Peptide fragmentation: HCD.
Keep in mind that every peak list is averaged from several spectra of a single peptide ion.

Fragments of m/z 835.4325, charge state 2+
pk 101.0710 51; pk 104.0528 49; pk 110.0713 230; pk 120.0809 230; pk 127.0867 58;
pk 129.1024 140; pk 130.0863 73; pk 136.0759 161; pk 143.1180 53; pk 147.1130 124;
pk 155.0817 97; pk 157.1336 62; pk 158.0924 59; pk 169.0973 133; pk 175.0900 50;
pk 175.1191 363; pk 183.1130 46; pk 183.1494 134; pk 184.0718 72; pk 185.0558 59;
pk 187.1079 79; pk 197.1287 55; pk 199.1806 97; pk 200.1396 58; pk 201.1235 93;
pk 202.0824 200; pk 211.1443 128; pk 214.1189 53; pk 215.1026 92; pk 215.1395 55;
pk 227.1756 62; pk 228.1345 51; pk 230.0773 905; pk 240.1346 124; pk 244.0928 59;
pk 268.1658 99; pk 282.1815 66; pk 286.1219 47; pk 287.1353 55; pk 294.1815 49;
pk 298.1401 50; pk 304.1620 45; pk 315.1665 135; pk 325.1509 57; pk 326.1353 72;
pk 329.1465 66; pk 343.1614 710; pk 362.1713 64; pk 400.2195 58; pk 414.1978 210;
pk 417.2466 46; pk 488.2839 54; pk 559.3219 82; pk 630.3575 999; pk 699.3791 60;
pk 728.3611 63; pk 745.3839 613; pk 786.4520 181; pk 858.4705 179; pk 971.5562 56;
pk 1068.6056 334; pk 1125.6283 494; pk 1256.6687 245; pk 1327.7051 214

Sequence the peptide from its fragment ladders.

Precursor neutral mass is 1668.850 Da (m/z 835.4325, charge state 2+).

Stepping through the y ions from the C-terminus, beginning from water plus a proton (19.018):
y1 175.1191: +156.1013 = R
y2 304.1620: +129.0429 = E
y3 417.2466: +113.0846 = L/I
y4 488.2839: +71.0373 = A
y5 559.3219: +71.0380 = A
y6 630.3575: +71.0356 = A
y7 745.3839: +115.0264 = maybe D
y8 858.4705: +113.0866 = L/I
y9 971.5562: +113.0857 = L/I
y10 1068.6056: +97.0494 = P
y11 1125.6283: +57.0227 = G
y12 1256.6687: +131.0404 = M
y13 1327.7051: +71.0364 = A
Spacing between the final y ion and MH+: 342.15 = unidentified residues

b series (read from the N-terminus; start 1.007, a proton):
b2 230.0773: +229.0700 = possibly D + N (order not shown)
b3 343.1614: +113.0841 = L/I
b4 414.1978: +71.0364 = A

Result: [229.0700]LAMGPLL[115.0264]AAALER, incomplete where a mass is shown. Read L as L or I.

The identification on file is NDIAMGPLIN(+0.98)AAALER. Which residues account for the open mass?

ND weighs 229.070, for the gap of 229.0700.
N(+0.98) weighs 115.027, for the gap of 115.0264.
Whole peptide: calculated 1668.851 Da, measured 1668.850.

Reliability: 99%
Identified fragments: 630.3575 y6, 230.0773 b2, 343.1614 b3, 745.3839 y7, 1125.6283 y11, 175.1191 y1, 1068.6056 y10, 1256.6687 y12, 1327.7051 y13, 414.1978 b4, 202.0824 a2, 858.4705 y8, 315.1665 a3, 183.1494 PL-CO internal, 211.1443 PL internal, 268.1658 GPL internal, 199.1806 LI-CO internal, 155.0817 GP internal, 559.3219 y5, 326.1353 b3-NH3, 329.1465 N(+0.98)AAA internal, 728.3611 y7-NH3, 227.1756 LI internal, 158.0924 y1-NH3, 400.2195 y3-NH3, 127.0867 GP-CO internal, 325.1509 b3-H2O, 971.5562 y9, 287.1353 y2-NH3, 488.2839 y4, 214.1189 AAA internal, 104.0528 Imm-M, 286.1219 MGP internal, 417.2466 y3, 304.1620 y2